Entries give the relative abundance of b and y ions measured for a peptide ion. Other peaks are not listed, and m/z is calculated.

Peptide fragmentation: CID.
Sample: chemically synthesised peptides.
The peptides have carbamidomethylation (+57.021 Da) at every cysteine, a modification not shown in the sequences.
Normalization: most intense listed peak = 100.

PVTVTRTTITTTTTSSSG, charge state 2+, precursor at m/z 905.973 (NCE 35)
969.573 = 100 [b9]; 842.374 = 59 [y9];
1070.620 = 31 [b10]; 1171.668 = 30 [b11];
1272.716 = 25 [b12]; 856.489 = 20 [b8];
1373.763 = 18 [b13]; 741.326 = 17 [y8];
868.457 = 15 [b17++]; 539.231 = 14 [y6];
640.278 = 14 [y7]; 1474.811 = 12 [b14];
857.447 = 11 [y17++]; 755.441 = 10 [b7];
654.393 = 8 [b6]; 781.425 = 8 [b15++];
824.941 = 8 [b16++]; 438.183 = 7 [y5];
1414.702 = 6 [y14]; 737.909 = 5 [b14++];
807.913 = 5 [y16++]; 955.458 = 4 [y10];
1313.654 = 4 [y13]; 1614.818 = 4 [y16];
687.385 = 3 [b13++]; 1056.505 = 3 [y11];
1157.553 = 3 [y12]; 337.135 = 2 [y4];
397.245 = 2 [b4]; 657.331 = 2 [y13++];
757.389 = 2 [y15++]; 298.176 = 1 [b3];
586.338 = 1 [b11++]; 1513.770 = 1 [y15]

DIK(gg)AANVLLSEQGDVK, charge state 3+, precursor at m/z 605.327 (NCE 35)
793.431 = 100 [y14++]; 762.363 = 91 [y7];
834.434 = 53 [b15++]; 470.267 = 46 [b8++];
526.809 = 40 [b9++]; 875.447 = 38 [y8];
784.899 = 34 [b14++]; 826.442 = 34 [b7];
675.331 = 23 [y6]; 546.288 = 22 [y5];
939.526 = 22 [b8]; 438.227 = 21 [y8++];
727.373 = 21 [b6]; 698.875 = 20 [b12++];
418.230 = 19 [y4]; 570.325 = 18 [b10++];
413.725 = 15 [b7++]; 494.769 = 14 [y9++];
246.181 = 13 [y2]; 471.256 = 12 [b3];
361.208 = 11 [y3]; 542.293 = 11 [b4];
381.685 = 10 [y7++]; 634.846 = 10 [b11++];
544.303 = 9 [y10++]; 229.118 = 8 [b2];
672.362 = 8 [y13++]; 613.330 = 7 [b5];
988.531 = 7 [y9]; 1052.610 = 6 [b9];
636.843 = 5 [y12++]; 338.169 = 2 [y6++];
271.650 = 1 [b4++]; 364.190 = 1 [b6++]

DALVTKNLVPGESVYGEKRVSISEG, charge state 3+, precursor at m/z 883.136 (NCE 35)
847.423 = 100 [y16++]; 1125.092 = 67 [y21++];
1010.521 = 60 [y19++]; 1074.568 = 29 [y20++];
954.562 = 28 [b9]; 1224.622 = 21 [y11];
1174.626 = 19 [y22++]; 953.499 = 17 [y18++];
896.957 = 16 [y17++]; 855.493 = 15 [b8];
1061.559 = 15 [y10]; 1693.839 = 15 [y16];
705.865 = 10 [y13++]; 747.400 = 10 [y7];
300.155 = 8 [b3]; 770.386 = 7 [y14++];
742.409 = 6 [b7]; 875.495 = 6 [y8];
1078.589 = 6 [b20++]; 399.224 = 5 [b4];
822.436 = 5 [b16++]; 438.251 = 4 [y8++];
500.271 = 4 [b5]; 612.815 = 4 [y11++];
1029.055 = 4 [b19++]; 1122.105 = 4 [b21++];
371.708 = 3 [b7++]; 662.859 = 3 [b13++];
793.925 = 3 [b15++]; 798.897 = 3 [y15++];
1004.537 = 3 [y9]; 1222.163 = 3 [b23++];
1231.168 = 3 [y23++]; 1237.679 = 3 [b12];
1324.711 = 3 [b13]; 1410.722 = 3 [y13];
428.250 = 2 [b8++]; 492.230 = 2 [y5];
526.311 = 2 [b10++]; 531.283 = 2 [y10++];
591.298 = 2 [y6]; 628.366 = 2 [b6];
1323.690 = 2 [y12]; 1423.779 = 2 [b14];
405.198 = 1 [y4]; 619.343 = 1 [b12++];
712.393 = 1 [b14++]; 1051.615 = 1 [b10];
1108.636 = 1 [b11]; 1178.647 = 1 [b22++]

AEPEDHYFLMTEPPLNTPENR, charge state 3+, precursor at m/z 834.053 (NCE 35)
519.272 = 100 [y9++]; 1037.537 = 51 [y9];
732.311 = 35 [b12++]; 1463.615 = 34 [b12];
940.485 = 16 [y8]; 993.451 = 13 [b17++];
515.257 = 9 [y4]; 617.266 = 6 [b10++];
730.348 = 6 [y6]; 616.305 = 5 [y5];
780.837 = 5 [b13++]; 1233.525 = 5 [b10];
667.790 = 4 [b11++]; 942.927 = 4 [b16++];
1102.484 = 4 [b9]; 634.318 = 3 [y11++];
699.838 = 3 [y12++]; 885.906 = 3 [b15++];
1150.536 = 3 [y19++]; 1166.580 = 3 [y10];
289.162 = 2 [y2]; 470.746 = 2 [y8++];
843.432 = 2 [y7]; 989.400 = 2 [b8];
1267.628 = 2 [y11]; 1334.572 = 2 [b11]

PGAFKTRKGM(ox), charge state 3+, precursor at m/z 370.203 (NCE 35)
506.274 = 100 [y9++]; 477.763 = 13 [y8++];
442.245 = 5 [y7++]; 155.081 = 3 [b2];
304.663 = 3 [y5++]; 443.767 = 3 [b8++];
472.277 = 3 [b9++]; 226.119 = 2 [b3];
608.318 = 2 [y5]; 166.053 = 1 [y1];
501.282 = 1 [b5]

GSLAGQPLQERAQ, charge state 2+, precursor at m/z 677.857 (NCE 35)
841.453 = 100 [y7]; 604.823 = 34 [b12++];
514.262 = 22 [b6]; 1026.533 = 20 [y9];
503.257 = 17 [y4]; 605.831 = 17 [y11++];
1208.638 = 13 [b12]; 631.316 = 12 [y5];
649.347 = 10 [y12++]; 852.457 = 9 [b9];
549.289 = 8 [y10++]; 611.315 = 8 [b7];
969.511 = 8 [y8]; 329.182 = 7 [b4];
374.215 = 7 [y3]; 569.304 = 7 [b11++];
981.500 = 6 [b10]; 485.259 = 5 [y8++];
724.399 = 5 [b8]; 1137.601 = 5 [b11];
513.770 = 4 [y9++]; 258.145 = 3 [b3];
386.203 = 3 [b5]; 421.230 = 2 [y7++];
744.400 = 2 [y6]; 1097.570 = 2 [y10]

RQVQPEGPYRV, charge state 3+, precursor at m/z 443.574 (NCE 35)
512.294 = 100 [b4]; 409.214 = 91 [y7++];
591.325 = 63 [y5]; 369.698 = 51 [b6++];
256.651 = 33 [b4++]; 398.209 = 30 [b7++];
534.303 = 29 [y4]; 296.166 = 21 [y5++];
384.235 = 21 [b3]; 817.420 = 21 [y7];
267.655 = 16 [y4++]; 738.389 = 9 [b6];
305.177 = 6 [b5++]; 606.318 = 6 [b10++];
285.167 = 5 [b2]; 473.243 = 4 [y8++];
795.411 = 4 [b7]; 437.251 = 2 [y3];
720.367 = 2 [y6]; 274.187 = 1 [y2]

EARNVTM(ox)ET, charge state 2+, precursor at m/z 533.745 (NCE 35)
474.216 = 100 [b8++]; 818.383 = 47 [b7];
469.224 = 26 [y8++]; 570.299 = 26 [b5];
497.191 = 23 [y4]; 396.144 = 21 [y3];
409.695 = 21 [b7++]; 671.347 = 21 [b6];
249.108 = 14 [y2]; 433.705 = 7 [y7++];
471.231 = 7 [b4]; 947.425 = 7 [b8];
357.188 = 5 [b3]; 710.303 = 5 [y6];
866.404 = 5 [y7]; 596.260 = 2 [y5]

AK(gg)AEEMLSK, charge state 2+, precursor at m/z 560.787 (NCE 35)
807.392 = 100 [y7]; 736.355 = 20 [y6];
525.268 = 19 [y8++]; 314.182 = 18 [b2];
887.429 = 12 [b7]; 478.269 = 10 [y4];
607.312 = 10 [y5]; 385.219 = 8 [b3];
234.145 = 7 [y2]; 347.229 = 5 [y3];
974.461 = 5 [b8]; 643.305 = 4 [b5];
774.345 = 4 [b6]; 514.262 = 3 [b4];
257.635 = 1 [b4++]; 487.734 = 1 [b8++]

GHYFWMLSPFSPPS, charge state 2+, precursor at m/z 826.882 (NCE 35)
798.371 = 100 [y13++]; 1353.609 = 33 [b11];
935.423 = 31 [b7]; 691.299 = 27 [b5];
1022.455 = 27 [b8]; 718.341 = 26 [y7];
631.309 = 24 [y6]; 300.155 = 18 [y3];
774.361 = 12 [b13++]; 1266.576 = 9 [b10];
677.308 = 7 [b11++]; 511.731 = 5 [b8++];
962.465 = 5 [y9]; 387.187 = 4 [y4];
725.834 = 3 [b12++]; 1148.544 = 3 [y10];
358.151 = 2 [b3]; 505.219 = 2 [b4];
633.792 = 2 [b10++]; 468.215 = 1 [b7++]

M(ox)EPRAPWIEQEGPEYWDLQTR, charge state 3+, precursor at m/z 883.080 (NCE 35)
720.832 = 100 [b12++]; 818.416 = 97 [y6];
632.336 = 94 [y5]; 915.412 = 93 [b15++];
1264.596 = 91 [y10]; 1207.574 = 80 [y9];
1008.451 = 73 [b16++]; 604.291 = 60 [y9++];
692.322 = 58 [b11++]; 981.479 = 56 [y7];
997.492 = 56 [b8]; 1186.536 = 51 [b19++];
1122.507 = 50 [b18++]; 833.880 = 45 [b14++];
1126.535 = 40 [b9]; 1065.965 = 35 [b17++];
1440.658 = 34 [b12]; 1383.636 = 30 [b11];
761.352 = 28 [y12++]; 517.309 = 26 [y4];
627.800 = 26 [b10++]; 404.225 = 21 [y3];
1393.638 = 19 [y11]; 563.771 = 18 [b9++];
697.323 = 18 [y11++]; 1023.981 = 18 [y16++];
1254.594 = 18 [b10]; 601.276 = 16 [b5];
825.873 = 14 [y13++]; 499.250 = 13 [b8++];
1110.521 = 12 [y8]; 769.359 = 9 [b13++];
276.167 = 7 [y2]; 1237.060 = 7 [b20++];
698.329 = 6 [b6]; 530.239 = 5 [b4];
1059.500 = 5 [y17++]; 1521.697 = 5 [y12];
349.668 = 4 [b6++]; 884.408 = 4 [b7];
442.708 = 3 [b7++]; 491.243 = 3 [y7++];
1650.740 = 3 [y13]; 277.085 = 2 [b2];
975.455 = 2 [y15++]; 259.158 = 1 [y4++];
555.764 = 1 [y8++]; 1137.551 = 1 [y18++]